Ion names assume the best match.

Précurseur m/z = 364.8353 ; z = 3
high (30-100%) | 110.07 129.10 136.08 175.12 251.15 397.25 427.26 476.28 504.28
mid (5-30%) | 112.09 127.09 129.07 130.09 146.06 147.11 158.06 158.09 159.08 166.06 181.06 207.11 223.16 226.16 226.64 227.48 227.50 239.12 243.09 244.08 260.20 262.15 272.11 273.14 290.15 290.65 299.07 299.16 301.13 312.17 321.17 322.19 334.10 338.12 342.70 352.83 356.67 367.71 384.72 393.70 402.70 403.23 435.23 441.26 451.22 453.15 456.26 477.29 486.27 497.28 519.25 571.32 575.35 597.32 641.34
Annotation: 175.12 = y1; 290.15 = y2; 403.23 = y3; 504.28 = y4; 641.34 = y5; 321.17 = y5++; 402.70 = y6++; 158.09 = y1-NH3; 486.27 = y4-H2O; 312.17 = y5-H2O++; 393.70 = y6-H2O++; 110.07 = imm(H); 112.09 = imm(R-NH3); 136.08 = imm(Y)
Potential peptides:
* QC(cam)YHTLDR: secure, 99%
Formula: C45H69N15O15S; Theoretical neutral mass: 1091.4818 Da; Error: +2.0 ppm; Share of listed intensity explained: 36%; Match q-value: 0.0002; From protein: Bcl-2/adenovirus E1B 19 kDa-interacting protein 2-like protein (BNIPL, Q17QP4)

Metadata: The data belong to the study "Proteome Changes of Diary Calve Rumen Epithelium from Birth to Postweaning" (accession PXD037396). Origin (species): Bos taurus. Conditions of this sample: strain: Holstein; material: rumen epithelium. The proteins were cleaved with trypsin. The spectra come from Q Exactive HF, and fragmentation was by HCD.